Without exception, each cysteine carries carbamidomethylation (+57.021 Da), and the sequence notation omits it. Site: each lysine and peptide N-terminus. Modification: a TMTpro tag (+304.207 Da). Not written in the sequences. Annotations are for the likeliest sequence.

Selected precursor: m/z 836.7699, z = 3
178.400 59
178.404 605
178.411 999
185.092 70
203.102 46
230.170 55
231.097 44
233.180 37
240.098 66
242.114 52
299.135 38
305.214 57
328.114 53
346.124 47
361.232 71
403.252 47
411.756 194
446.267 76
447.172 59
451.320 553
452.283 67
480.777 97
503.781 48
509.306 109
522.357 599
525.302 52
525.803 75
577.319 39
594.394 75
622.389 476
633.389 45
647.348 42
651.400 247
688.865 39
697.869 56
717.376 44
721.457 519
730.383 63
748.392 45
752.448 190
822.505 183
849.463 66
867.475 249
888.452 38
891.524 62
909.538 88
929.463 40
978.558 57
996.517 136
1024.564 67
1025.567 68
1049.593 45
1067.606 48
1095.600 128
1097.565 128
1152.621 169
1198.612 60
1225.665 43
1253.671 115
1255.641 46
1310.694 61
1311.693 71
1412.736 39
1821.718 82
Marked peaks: 185.092 (int. TT-H2O) | 203.102 (int. TT) | 231.097 (int. TE) | 305.214 (whole tag) | 328.114 (int. TED-H2O) | 346.124 (int. TED) | 447.172 (int. TTED) | 451.320 (y(1)) | 452.283 (b(1)) | 509.306 (b(2)) | 522.357 (y(2)) | 594.394 (a(3)) | 622.389 (b(3)) | 633.389 (y(3)-H2O) | 651.400 (y(3)) | 721.457 (b(4)) | 752.448 (y(4)) | 822.505 (b(5)) | 849.463 (y(5)-H2O) | 867.475 (y(5)) | 891.524 (b(6)-H2O) | 909.538 (b(6)) | 996.517 (y(6)) | 1024.564 (b(7)) | 1025.567 (b(7) isotope) | 1067.606 (a(8)) | 1095.600 (b(8)) | 1097.565 (y(7)) | 1152.621 (b(9)) | 1198.612 (y(8)) | 1253.671 (b(10)) | 1255.641 (y(9)) | 1310.694 (b(11)) | 1311.693 (b(11) isotope)
Best candidate: FGIVTSS[Formyl]AGTGTTEDTEAK [80%]
Neutral mass: 2507.288 Da

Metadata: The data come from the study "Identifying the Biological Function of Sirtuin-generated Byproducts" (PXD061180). organism=Homo sapiens. Sample details: strain: HCT116; material: cell lysate; extract: soluble fraction after 48-58 °C heat gradient; multiplexed treatments: water control, O-acetyl-ADP-ribose, ADP-ribose, nicotinamide, NAD, AMP (1 mM each). Enzyme: trypsin. Fragmentation: HCD; instrument: Orbitrap Fusion Lumos.